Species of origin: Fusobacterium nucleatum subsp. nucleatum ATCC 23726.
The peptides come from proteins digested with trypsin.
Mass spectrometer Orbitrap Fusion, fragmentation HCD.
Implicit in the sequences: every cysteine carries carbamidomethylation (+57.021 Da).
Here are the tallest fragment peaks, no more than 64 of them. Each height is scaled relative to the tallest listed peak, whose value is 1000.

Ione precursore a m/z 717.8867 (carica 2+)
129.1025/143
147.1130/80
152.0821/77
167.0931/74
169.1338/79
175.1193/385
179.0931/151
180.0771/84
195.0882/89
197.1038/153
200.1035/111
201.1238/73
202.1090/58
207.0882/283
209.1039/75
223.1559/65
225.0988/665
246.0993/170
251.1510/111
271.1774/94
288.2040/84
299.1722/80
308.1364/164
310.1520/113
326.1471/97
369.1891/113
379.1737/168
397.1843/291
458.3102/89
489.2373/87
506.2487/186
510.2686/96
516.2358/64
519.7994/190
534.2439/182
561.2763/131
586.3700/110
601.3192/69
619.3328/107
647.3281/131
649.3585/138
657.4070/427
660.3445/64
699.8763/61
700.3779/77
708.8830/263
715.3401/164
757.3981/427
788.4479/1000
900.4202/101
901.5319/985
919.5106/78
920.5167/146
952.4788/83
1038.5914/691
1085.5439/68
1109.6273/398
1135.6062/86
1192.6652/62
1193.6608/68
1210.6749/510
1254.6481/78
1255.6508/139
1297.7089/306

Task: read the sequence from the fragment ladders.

The precursor m/z of 717.8867 at charge 2+ translates to a neutral mass of 1433.759 Da.

With water plus a proton (19.018) as the starting point, the y ladder from the C-terminus reads:
y1 175.1193: +156.1015 = R
y2 288.2040: +113.0847 = L/I
y4 458.3102: +170.1062 = a gap (could be A + V, or G + L/I, in either order)
y5 586.3700: +128.0598 = Q
y6 657.4070: +71.0370 = A
y7 788.4479: +131.0409 = M
y8 901.5319: +113.0840 = L/I
y9 1038.5914: +137.0595 = H
y10 1109.6273: +71.0359 = A
y11 1210.6749: +101.0476 = T
y12 1297.7089: +87.0340 = S
Taking the last y ion from MH+ leaves 137.06 = H

b fragments, read from the N-terminus, starting with one proton (1.007):
b2 225.0988: +224.0915 = a gap (could be H + S, in either order)
b3 326.1471: +101.0483 = T
b4 397.1843: +71.0372 = A
b5 534.2439: +137.0596 = H
b6 647.3281: +113.0842 = L/I

The steps fix HSTAHLMAQ[gap 170.1062]LR, where a mass stands for residues that they leave open. Each L may be isoleucine.

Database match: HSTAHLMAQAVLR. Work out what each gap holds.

AV accounts for the 170.1062 gap (calc. 170.106).
Peptide mass: 1433.756 Da (calculated).

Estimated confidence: 99%
Annotated peaks:
ion	m/z
y1	175.1193
a2	197.1038
internal-AQ	200.1035
b2-18	207.0882
internal-AH	209.1039
internal-HL-28	223.1559
b2	225.0988
internal-HL	251.1510
y2-17	271.1774
y2	288.2040
internal-QAV	299.1722
b3-18	308.1364
internal-TAH	310.1520
b3	326.1471
a4	369.1891
b4-18	379.1737
b4	397.1843
y4	458.3102
b9(2+)	489.2373
a5	506.2487
b5-18	516.2358
y9(2+)	519.7994
b5	534.2439
y5	586.3700
a6	619.3328
b6	647.3281
y12(2+)	649.3585
y6	657.4070
prec-18(2+)	708.8830
y7	788.4479
y8	901.5319
y9	1038.5914
y10	1109.6273
y11-18	1192.6652
y11-17	1193.6608
y11	1210.6749
y12	1297.7089